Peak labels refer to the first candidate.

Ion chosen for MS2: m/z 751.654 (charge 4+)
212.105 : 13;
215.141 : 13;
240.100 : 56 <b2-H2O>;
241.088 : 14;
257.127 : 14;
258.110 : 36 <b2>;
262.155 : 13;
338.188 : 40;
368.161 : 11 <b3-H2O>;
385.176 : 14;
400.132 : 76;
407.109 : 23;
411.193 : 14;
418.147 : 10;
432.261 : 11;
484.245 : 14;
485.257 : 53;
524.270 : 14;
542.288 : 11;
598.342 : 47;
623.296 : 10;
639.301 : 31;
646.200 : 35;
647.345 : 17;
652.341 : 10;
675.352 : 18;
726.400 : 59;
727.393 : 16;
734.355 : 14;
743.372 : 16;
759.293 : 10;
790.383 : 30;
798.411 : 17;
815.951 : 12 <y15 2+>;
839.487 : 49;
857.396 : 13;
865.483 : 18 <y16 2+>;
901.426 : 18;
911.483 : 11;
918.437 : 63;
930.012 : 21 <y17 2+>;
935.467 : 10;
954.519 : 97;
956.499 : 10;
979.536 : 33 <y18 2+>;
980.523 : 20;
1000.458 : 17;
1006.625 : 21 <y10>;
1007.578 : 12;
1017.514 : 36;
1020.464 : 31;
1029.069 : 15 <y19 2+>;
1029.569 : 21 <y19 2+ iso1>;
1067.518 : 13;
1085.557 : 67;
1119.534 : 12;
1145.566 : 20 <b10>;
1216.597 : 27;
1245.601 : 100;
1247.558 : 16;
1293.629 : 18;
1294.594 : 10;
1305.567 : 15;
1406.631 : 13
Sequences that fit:
* EQQEAFDVVVEVTEEHKPSAVAHVVVK (fairly confident, 90%)
Modifications: none; Explained intensity: 16%; Backbone bonds with an ion: 7 of 26; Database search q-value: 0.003; From protein: Protocadherin Fat 1 (FAT1, Q14517); Organism: Homo sapiens; Measured neutral mass: 3002.587 Da; Order taken from the database: E1-Q2, Q3-V8, T13-K17, P18-K27
Likely co-fragmented peptide: ELEGLAGQLQAQVQDNEGLSR (3+), giving 262.155 = y2 | 432.261 = y4 | 542.288 = b5 | 911.483 = b9 | 918.437 = y8 | 1216.597 = y11

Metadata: The sample is from Homo sapiens. Conditions of this sample: strain: HK-2; material: cells. Digestion protease: trypsin. Precursors were fragmented using HCD; instrument: Q Exactive.